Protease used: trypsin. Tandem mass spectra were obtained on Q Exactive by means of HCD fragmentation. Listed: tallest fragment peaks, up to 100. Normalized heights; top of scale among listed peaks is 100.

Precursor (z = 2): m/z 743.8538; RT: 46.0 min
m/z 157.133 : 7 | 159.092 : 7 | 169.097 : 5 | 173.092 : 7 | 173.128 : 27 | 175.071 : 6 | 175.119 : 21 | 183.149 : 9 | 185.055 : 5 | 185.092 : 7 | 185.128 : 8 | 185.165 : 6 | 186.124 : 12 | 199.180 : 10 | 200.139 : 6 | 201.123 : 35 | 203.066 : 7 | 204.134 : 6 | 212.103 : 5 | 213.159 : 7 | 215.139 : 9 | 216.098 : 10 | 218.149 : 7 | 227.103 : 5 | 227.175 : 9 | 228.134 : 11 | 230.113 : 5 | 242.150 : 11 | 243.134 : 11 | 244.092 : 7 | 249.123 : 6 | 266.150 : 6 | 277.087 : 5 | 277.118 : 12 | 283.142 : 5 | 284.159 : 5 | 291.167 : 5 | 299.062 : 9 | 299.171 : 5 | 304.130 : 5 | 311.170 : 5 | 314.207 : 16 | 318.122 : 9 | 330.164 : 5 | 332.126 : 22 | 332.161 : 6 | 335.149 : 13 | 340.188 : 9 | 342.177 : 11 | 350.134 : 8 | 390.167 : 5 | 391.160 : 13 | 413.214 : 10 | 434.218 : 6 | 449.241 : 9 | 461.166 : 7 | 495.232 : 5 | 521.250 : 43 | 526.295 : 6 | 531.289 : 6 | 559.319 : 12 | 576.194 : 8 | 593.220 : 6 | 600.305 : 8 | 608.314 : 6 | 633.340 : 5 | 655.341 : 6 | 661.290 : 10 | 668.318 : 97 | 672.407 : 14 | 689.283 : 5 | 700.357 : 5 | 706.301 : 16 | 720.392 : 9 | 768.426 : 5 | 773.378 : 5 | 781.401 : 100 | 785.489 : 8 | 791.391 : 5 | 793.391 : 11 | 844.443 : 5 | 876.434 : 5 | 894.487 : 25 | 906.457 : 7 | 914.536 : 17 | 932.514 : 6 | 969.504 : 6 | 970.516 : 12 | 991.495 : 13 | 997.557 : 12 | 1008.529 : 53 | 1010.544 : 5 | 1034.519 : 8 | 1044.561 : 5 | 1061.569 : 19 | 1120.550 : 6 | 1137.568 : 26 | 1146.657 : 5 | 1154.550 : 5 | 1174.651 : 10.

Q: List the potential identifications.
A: {"DSFENLLFSVC[Carbamidomethyl]R": "99%"}

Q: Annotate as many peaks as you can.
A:
a2	175.07
y1	175.12
b2-H2O	185.06
int LL-CO	199.18
int NL-CO	200.14
b2	203.07
int EN-CO	216.10
int LL	227.18
int NL	228.13
int EN	244.09
int FE-CO	249.12
int FE	277.12
y2-NH3	318.12
b3-H2O	332.13
y2	335.15
b3	350.13
int FEN	391.16
y3	434.22
b4-H2O	461.17
y4	521.25
b5-NH3	576.19
b5	593.22
y5	668.32
b6-NH3	689.28
b6	706.30
y6	781.40
y7	894.49
y8-NH3	991.50
y8	1008.53
y9-NH3	1120.55
y9	1137.57
Further peaks fit a co-eluting peptide: TVLIM[Oxidation]ELINNIAK, 2+, precursor 744.43. Ions: b2 201.12, y2 218.15, b3 314.21, y5 559.32, y6 672.41, y7 785.49, y8 914.54, y9 1061.57, y10 1174.65